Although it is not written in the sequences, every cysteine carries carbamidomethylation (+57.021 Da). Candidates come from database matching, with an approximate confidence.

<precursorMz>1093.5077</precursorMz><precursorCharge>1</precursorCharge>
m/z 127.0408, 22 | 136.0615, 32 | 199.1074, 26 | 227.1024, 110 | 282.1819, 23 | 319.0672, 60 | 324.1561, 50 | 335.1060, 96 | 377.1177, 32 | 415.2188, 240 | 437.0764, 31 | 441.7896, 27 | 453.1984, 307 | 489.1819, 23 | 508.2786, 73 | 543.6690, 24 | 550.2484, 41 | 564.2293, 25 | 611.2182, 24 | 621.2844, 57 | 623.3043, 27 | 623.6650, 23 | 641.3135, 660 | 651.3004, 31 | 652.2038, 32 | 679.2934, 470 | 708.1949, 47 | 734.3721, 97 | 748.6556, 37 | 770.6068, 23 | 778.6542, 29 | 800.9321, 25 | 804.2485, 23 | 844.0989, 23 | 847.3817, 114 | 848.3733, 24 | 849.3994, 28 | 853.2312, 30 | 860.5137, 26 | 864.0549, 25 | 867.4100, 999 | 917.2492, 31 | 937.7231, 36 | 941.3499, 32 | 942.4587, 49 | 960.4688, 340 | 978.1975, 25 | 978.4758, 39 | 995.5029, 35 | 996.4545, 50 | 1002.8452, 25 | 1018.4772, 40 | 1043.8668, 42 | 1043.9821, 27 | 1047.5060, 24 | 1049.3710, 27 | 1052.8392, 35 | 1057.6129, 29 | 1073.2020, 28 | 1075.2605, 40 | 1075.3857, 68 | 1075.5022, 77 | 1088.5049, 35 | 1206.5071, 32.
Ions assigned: y4 (415.2188), y6 (641.3135), y8 (867.4100), y9 (996.4545), b2 (227.1024), b3 (324.1561), b4 (453.1984), b5 (550.2484), b6 (679.2934), b8 (847.3817), b9 (960.4688), y6-H2O (623.3043), y8-H2O (849.3994), b9-H2O (942.4587), a2 (199.1074), a6 (651.3004), p-H2O (1075.5022), int PAL (282.1819), int PEPAL (508.2786), int PEPEPA (621.2844), b8 13C (848.3733)
Likeliest peptide: PEPEPEPALD 0.99
Modifications: none
Share of listed intensity explained: 72%
Backbone bonds with an ion: 8 of 9
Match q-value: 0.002
Protein match: Large ribosomal subunit protein mL65 (MRPS30, Q9NP92)
Neutral mass: 1092.500 Da

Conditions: The sample analysed here came from Homo sapiens. Recorded for this sample: strain: A375; material: melanoma cells; extract: MHC class I immunopeptides (mild acid elution); method: Orbitrap Astral, data dependent acquisition. No protease digestion was performed before the peptides were measured. The method of fragmentation was HCD.